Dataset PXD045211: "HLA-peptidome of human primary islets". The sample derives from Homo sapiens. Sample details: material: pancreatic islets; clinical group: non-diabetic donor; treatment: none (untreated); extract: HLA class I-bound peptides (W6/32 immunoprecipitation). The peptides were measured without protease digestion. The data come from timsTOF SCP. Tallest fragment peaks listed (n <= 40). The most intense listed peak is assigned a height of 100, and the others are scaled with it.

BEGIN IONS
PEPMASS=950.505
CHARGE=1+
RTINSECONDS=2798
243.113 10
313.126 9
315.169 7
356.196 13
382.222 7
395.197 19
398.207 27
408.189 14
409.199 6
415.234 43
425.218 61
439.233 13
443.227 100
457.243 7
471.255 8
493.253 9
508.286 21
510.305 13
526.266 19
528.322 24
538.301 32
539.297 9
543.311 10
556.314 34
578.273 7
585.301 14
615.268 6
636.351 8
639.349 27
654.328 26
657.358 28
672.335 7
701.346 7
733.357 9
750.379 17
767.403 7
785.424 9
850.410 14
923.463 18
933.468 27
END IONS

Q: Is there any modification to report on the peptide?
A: No, nothing to report.

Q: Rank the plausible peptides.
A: SINGAITQF (secure, 99%)

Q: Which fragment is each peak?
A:
395.197 y3
508.286 y4
636.351 y6
750.379 y7
315.169 b3
443.227 b5
556.314 b6
657.358 b7
785.424 b8
733.357 y7-17
425.218 b5-18
538.301 b6-18
539.297 b6-17
639.349 b7-18
767.403 b8-18
415.234 a5
528.322 a6
933.468 parent-17
243.113 internal NGA
356.196 internal INGA

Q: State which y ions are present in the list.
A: y3, y4, y6 and y7.